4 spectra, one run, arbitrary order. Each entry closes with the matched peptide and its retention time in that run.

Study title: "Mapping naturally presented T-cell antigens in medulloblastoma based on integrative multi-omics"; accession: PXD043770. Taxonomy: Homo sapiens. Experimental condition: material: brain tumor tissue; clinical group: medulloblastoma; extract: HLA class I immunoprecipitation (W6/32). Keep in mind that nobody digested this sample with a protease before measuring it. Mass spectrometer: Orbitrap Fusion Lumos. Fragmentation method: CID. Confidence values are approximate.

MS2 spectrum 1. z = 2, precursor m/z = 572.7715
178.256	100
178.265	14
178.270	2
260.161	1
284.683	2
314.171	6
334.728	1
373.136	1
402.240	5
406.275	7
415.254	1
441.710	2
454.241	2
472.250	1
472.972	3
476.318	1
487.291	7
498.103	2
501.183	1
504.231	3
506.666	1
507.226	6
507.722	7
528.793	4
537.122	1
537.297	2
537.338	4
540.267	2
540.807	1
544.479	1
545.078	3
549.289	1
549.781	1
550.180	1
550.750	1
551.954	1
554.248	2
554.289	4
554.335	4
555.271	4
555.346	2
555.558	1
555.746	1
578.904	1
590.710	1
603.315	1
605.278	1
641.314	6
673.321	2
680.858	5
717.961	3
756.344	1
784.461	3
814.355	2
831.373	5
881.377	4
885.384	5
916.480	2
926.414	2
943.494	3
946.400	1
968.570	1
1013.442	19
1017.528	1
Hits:
1. VVDPETDEQL, confident
What each peak is:
| m/z | ion |
|---|---|
| 260.161 | y2 |
| 504.231 | y4 |
| 605.278 | y5 |
| 831.373 | y7 |
| 946.400 | y8 |
| 314.171 | b3 |
| 540.267 | b5 |
| 641.314 | b6 |
| 756.344 | b7 |
| 885.384 | b8 |
| 1013.442 | b9 |
Retention time: 46.8 min

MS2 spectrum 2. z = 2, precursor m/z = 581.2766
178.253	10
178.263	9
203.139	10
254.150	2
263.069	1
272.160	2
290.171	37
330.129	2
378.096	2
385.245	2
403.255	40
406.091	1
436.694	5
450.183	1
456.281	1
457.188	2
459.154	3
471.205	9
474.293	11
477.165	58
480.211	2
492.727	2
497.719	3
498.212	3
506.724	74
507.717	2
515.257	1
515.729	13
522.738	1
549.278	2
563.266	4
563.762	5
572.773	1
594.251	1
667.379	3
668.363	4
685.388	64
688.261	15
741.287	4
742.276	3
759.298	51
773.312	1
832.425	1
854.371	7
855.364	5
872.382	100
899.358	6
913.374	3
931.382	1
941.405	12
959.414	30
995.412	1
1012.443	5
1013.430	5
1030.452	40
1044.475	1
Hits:
1. VDDM[Oxidation]PNALSAL, confident
What each peak is:
| m/z | ion |
|---|---|
| 203.139 | y2 |
| 290.171 | y3 |
| 403.255 | y4 |
| 474.293 | y5 |
| 685.388 | y7 |
| 832.425 | y8 |
| 330.129 | b3 |
| 477.165 | b4 |
| 688.261 | b6 |
| 759.298 | b7 |
| 872.382 | b8 |
| 959.414 | b9 |
| 1030.452 | b10 |
| 272.160 | y3-H2O |
| 385.245 | y4-H2O |
| 456.281 | y5-H2O |
| 667.379 | y7-H2O |
| 668.363 | y7-NH3 |
| 1044.475 | y10-H2O |
| 459.154 | b4-H2O |
| 741.287 | b7-H2O |
| 742.276 | b7-NH3 |
| 854.371 | b8-H2O |
| 855.364 | b8-NH3 |
| 941.405 | b9-H2O |
| 1012.443 | b10-H2O |
| 1013.430 | b10-NH3 |
| 549.278 | precursor-CH4SO++ |
| 263.069 | internal-DM[Oxidation] |
| 378.096 | internal-DDM[Oxidation] |
Retention time: 61.3 min

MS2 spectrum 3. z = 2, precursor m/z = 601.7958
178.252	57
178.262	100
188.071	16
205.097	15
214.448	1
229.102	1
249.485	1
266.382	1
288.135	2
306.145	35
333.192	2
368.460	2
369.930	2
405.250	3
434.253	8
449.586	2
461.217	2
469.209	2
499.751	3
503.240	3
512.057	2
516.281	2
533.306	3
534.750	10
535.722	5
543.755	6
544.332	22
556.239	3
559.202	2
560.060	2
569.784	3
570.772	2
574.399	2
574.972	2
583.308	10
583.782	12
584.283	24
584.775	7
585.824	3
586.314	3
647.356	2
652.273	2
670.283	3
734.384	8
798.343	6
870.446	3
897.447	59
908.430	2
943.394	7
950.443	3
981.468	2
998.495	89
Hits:
1. KIYQNSYTW, confident
What each peak is:
| m/z | ion |
|---|---|
| 205.097 | y1 |
| 306.145 | y2 |
| 469.209 | y3 |
| 556.239 | y4 |
| 670.283 | y5 |
| 798.343 | y6 |
| 405.250 | b3 |
| 533.306 | b4 |
| 647.356 | b5 |
| 734.384 | b6 |
| 897.447 | b7 |
| 998.495 | b8 |
| 499.751 | b8++ |
| 288.135 | y2-H2O |
| 652.273 | y5-H2O |
| 943.394 | y7-H2O |
| 516.281 | b4-NH3 |
| 981.468 | b8-NH3 |
Retention time: 45.4 min

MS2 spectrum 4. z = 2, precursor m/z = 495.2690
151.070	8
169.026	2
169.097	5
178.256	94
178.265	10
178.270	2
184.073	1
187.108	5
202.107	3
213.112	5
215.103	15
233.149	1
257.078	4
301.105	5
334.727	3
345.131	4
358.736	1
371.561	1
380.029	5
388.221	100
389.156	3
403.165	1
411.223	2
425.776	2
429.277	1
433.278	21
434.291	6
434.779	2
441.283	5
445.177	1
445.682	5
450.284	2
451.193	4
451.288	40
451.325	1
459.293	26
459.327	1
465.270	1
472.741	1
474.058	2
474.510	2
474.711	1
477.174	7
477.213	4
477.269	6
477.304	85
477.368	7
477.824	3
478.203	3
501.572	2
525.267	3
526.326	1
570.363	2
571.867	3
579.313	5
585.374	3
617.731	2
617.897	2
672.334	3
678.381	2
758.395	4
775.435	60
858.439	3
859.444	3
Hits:
1. VDPVNSVFL, confident
What each peak is:
| m/z | ion |
|---|---|
| 465.270 | y4 |
| 579.313 | y5 |
| 678.381 | y6 |
| 775.435 | y7 |
| 215.103 | b2 |
| 411.223 | b4 |
| 525.267 | b5 |
| 858.439 | b8 |
| 187.108 | a2 |
| 859.444 | b8 isotope |
Retention time: 67.0 min